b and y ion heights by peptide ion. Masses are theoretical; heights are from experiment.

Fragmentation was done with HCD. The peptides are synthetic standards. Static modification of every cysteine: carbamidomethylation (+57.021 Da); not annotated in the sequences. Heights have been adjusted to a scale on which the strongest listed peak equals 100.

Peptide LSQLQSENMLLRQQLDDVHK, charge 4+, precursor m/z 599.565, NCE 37
<peaks>
* [147.113,63] (y1)
* [201.123,40] (b2)
* [284.172,100] (y2)
* [329.182,74] (b3)
* [383.240,60] (y3)
* [442.266,34] (b4)
* [498.267,29] (y4)
* [499.273,10] (y12^3)
* [569.802,28] (y9^2)
* [570.325,22] (b5)
* [613.294,30] (y5)
* [626.344,95] (y10^2)
* [657.357,7] (b6)
* [682.886,73] (y11^2)
* [726.378,22] (y6)
* [732.379,8] (y18^3)
* [748.406,38] (y12^2)
* [805.428,39] (y13^2)
* [854.437,5] (y7)
* [869.949,6] (y14^2)
* [900.442,8] (b8)
* [913.465,28] (y15^2)
* [977.494,6] (y16^2)
* [1031.483,6] (b9)
* [1034.036,8] (y17^2)
</peaks>

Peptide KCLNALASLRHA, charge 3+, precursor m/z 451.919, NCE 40
<peaks>
* [227.114,32] (y2)
* [258.634,5] (b4^2)
* [289.133,7] (b2)
* [292.169,8] (y5^2)
* [294.152,1] (b5^2)
* [327.688,5] (y6^2)
* [383.215,11] (y3)
* [402.217,8] (b3)
* [496.299,17] (y4)
* [516.260,13] (b4)
* [583.331,71] (y5)
* [587.297,41] (b5)
* [654.368,100] (y6)
* [700.381,4] (b6)
* [767.452,13] (y7)
* [838.489,4] (y8)
* [952.532,6] (y9)
</peaks>

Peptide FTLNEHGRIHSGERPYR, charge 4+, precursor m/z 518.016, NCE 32
<peaks>
* [175.119,7] (y1)
* [249.123,8] (b2)
* [296.172,3] (y4^2)
* [338.182,10] (y2)
* [435.235,2] (y3)
* [443.237,3] (y11^3)
* [476.250,1] (b4)
* [488.924,17] (y12^3)
* [501.249,1] (y8^2)
* [531.938,8] (y13^3)
* [557.791,2] (y9^2)
* [569.952,48] (y14^3)
* [605.293,2] (b5)
* [607.647,100] (y15^3)
* [641.330,73] (y16^3)
* [664.353,6] (y11^2)
* [675.339,3] (b12^2)
* [732.882,2] (y12^2)
* [854.425,2] (y14^2)
</peaks>

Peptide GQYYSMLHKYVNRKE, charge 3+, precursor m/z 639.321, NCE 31
<peaks>
* [148.060,17] (y1)
* [186.087,53] (b2)
* [276.155,3] (y2)
* [349.151,8] (b3)
* [468.767,2] (y7^2)
* [537.296,13] (y8^2)
* [546.299,6] (y4)
* [593.838,7] (y9^2)
* [645.368,8] (y5)
* [659.358,13] (y10^2)
* [702.874,44] (y11^2)
* [784.406,61] (y12^2)
* [808.431,19] (y6)
* [865.938,100] (y13^2)
* [936.526,8] (y7)
* [1073.585,7] (y8)
</peaks>

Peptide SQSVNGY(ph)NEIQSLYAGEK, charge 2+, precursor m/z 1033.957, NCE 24
<peaks>
* [147.113,13] (y1)
* [216.098,41] (b2)
* [303.130,16] (b3)
* [333.177,60] (y3)
* [402.198,9] (b4)
* [404.214,68] (y4)
* [516.241,13] (b5)
* [567.277,100] (y5)
* [680.361,15] (y6)
* [767.393,75] (y7)
* [833.361,25] (y14^2)
* [882.896,30] (y15^2)
* [895.452,86] (y8)
* [926.412,59] (y16^2)
* [1008.536,34] (y9)
* [1059.378,16] (b9)
* [1137.579,17] (y10)
* [1172.462,16] (b10)
* [1251.622,42] (y11)
* [1494.651,10] (y12)
* [1551.673,59] (y13)
* [1665.716,67] (y14)
</peaks>

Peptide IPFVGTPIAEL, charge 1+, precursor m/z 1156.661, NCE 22
<peaks>
* [211.144,6] (b2)
* [332.182,3] (y3)
* [358.213,4] (b3)
* [457.281,12] (b4)
* [514.302,6] (b5)
* [542.318,100] (y5)
* [615.350,77] (b6)
* [643.366,14] (y6)
* [700.388,15] (y7)
* [712.403,9] (b7)
* [799.456,13] (y8)
* [825.487,41] (b8)
* [896.524,44] (b9)
* [946.524,9] (y9)
* [1025.567,64] (b10)
* [1043.577,27] (y10)
</peaks>

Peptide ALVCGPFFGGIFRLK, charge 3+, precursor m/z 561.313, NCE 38
<peaks>
* [147.113,5] (y1)
* [185.128,62] (b2)
* [260.197,4] (y2)
* [282.187,1] (y4^2)
* [284.197,6] (b3)
* [367.240,2] (y6^2)
* [395.750,4] (y7^2)
* [416.298,7] (y3)
* [469.285,6] (y8^2)
* [501.249,1] (b5)
* [542.819,4] (y9^2)
* [563.366,24] (y4)
* [591.345,21] (y10^2)
* [619.856,19] (y11^2)
* [676.450,5] (y5)
* [699.871,16] (y12^2)
* [733.472,23] (y6)
* [745.370,2] (b7)
* [749.405,4] (y13^2)
* [790.493,100] (y7)
* [937.562,59] (y8)
* [1084.630,19] (y9)
* [1181.683,12] (y10)
* [1238.704,16] (y11)
* [1398.735,1] (y12)
</peaks>